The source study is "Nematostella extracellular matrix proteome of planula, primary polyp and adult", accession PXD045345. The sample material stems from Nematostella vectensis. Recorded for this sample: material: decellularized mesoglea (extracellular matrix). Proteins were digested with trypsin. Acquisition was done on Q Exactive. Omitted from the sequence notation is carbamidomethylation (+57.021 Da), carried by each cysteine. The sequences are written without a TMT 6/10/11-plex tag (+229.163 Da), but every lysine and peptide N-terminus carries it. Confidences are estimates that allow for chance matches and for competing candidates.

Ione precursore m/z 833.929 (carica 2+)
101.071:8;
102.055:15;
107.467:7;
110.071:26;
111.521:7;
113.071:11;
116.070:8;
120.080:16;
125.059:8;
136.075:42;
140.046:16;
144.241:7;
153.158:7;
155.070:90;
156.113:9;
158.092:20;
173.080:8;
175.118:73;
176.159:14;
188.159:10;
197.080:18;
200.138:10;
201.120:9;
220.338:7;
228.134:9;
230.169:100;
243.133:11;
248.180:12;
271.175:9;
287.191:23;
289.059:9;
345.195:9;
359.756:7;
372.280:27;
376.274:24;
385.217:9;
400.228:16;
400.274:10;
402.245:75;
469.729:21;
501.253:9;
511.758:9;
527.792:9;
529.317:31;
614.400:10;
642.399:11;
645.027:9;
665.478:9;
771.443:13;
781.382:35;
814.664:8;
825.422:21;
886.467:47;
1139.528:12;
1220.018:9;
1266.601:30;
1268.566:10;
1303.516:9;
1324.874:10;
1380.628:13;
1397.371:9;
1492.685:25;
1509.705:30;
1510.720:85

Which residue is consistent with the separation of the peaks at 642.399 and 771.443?
It works out to 129.044, which fits glutamate (E) (residue mass 129.043).

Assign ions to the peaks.
y1	175.118
y3	402.245
y6	781.382
b1	287.191
b2	400.274
b3	529.317
b4	642.399
b5	771.443
b6	886.467
y1-17	158.092
y2-17	271.175
y3-17	385.217
a2	372.280
E immonium	102.055
Y immonium	136.075
cleaved tag	230.169

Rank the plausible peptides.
{"GLELEDYTDNLR": 0.99}

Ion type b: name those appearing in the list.
b1, b2, b3, b4, b5 and b6.

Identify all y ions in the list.
y1, y3 and y6.

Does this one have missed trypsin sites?
None present.

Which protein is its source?
SGNH hydrolase-type esterase domain-containing protein (NEMVEDRAFT_v1g89791, A7RQB2), residues 77 to 88.